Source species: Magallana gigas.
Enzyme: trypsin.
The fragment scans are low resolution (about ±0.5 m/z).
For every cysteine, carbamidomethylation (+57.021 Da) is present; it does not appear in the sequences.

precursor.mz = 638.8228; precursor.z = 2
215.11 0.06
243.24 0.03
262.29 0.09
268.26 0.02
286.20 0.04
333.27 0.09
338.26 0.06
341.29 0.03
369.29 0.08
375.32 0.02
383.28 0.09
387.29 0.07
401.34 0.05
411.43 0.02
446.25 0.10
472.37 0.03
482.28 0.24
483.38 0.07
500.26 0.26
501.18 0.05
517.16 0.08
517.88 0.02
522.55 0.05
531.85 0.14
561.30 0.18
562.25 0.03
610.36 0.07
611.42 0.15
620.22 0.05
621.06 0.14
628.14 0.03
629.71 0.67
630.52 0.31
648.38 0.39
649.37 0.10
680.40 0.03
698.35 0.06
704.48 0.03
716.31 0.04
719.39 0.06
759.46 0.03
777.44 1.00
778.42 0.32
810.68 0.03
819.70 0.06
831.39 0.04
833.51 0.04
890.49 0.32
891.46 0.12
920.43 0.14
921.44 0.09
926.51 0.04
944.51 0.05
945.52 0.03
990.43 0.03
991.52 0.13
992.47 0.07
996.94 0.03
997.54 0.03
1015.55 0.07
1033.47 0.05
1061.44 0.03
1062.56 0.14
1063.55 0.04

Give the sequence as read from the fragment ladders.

A precursor at m/z 638.8228 with charge 2+ means a neutral mass of 1275.631 Da.

y series, read from the C-terminus, beginning at water plus a proton (19.018):
y2 262.29: +243.27 = possibly D + K/Q, or E + N, or G + W, or R + S (order not shown)
y3 333.27: +70.98 = A
y4 446.25: +112.98 = L/I
y5 561.30: +115.05 = D
y6 648.38: +87.08 = S
y7 777.44: +129.06 = E
y8 890.49: +113.05 = L/I
y9 991.52: +101.03 = T
y10 1062.56: +71.04 = A
Beyond the last y ion, up to the whole peptide (MH+): 214.08 = possibly D + V, or L/I + T (order not shown)

From the N-terminus, the b series, with one proton (1.007) as its origin:
b2 215.11: +214.10 = possibly D + V, or L/I + T (order not shown)
b3 286.20: +71.09 = A
b4 387.29: +101.09 = T
b5 500.26: +112.97 = L/I
b7 716.31: +216.05 = possibly D + T, or E + S (order not shown)
b8 831.39: +115.08 = D
b9 944.51: +113.12 = L/I
b10 1015.55: +71.04 = A
Last b ion to whole peptide (MH+, less water): 243.08 = possibly D + K/Q, or E + N, or G + W, or R + S (order not shown)

Result: {214.10}ATLESDLA{243.27}, incomplete where a mass is shown. L is written for L/I.

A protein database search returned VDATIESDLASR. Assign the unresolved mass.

VD accounts for the 214.10 gap (calc. 214.095).
SR accounts for the 243.27 gap (calc. 243.133).
Whole peptide: calculated 1275.631 Da, measured 1275.631.

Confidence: 99%
Peak labels: 215.11 is b2; 262.29 is y2; 268.26 is b3-H2O; 286.20 is b3; 333.27 is y3; 369.29 is b4-H2O; 387.29 is b4; 446.25 is y4; 472.37 is a5; 482.28 is b5-H2O; 483.38 is b5-H2O isotope; 500.26 is b5; 501.18 is b5 isotope; 531.85 is y10++; 561.30 is y5; 562.25 is y5 isotope; 611.42 is b6-H2O; 629.71 is parent-H2O++; 648.38 is y6; 649.37 is y6 isotope; 698.35 is b7-H2O; 716.31 is b7; 759.46 is y7-H2O; 777.44 is y7; 778.42 is y7 isotope; 831.39 is b8; 890.49 is y8; 891.46 is y8 isotope; 926.51 is b9-H2O; 944.51 is b9; 945.52 is b9 isotope; 991.52 is y9; 992.47 is y9 isotope; 997.54 is b10-H2O; 1015.55 is b10; 1062.56 is y10; 1063.55 is y10 isotope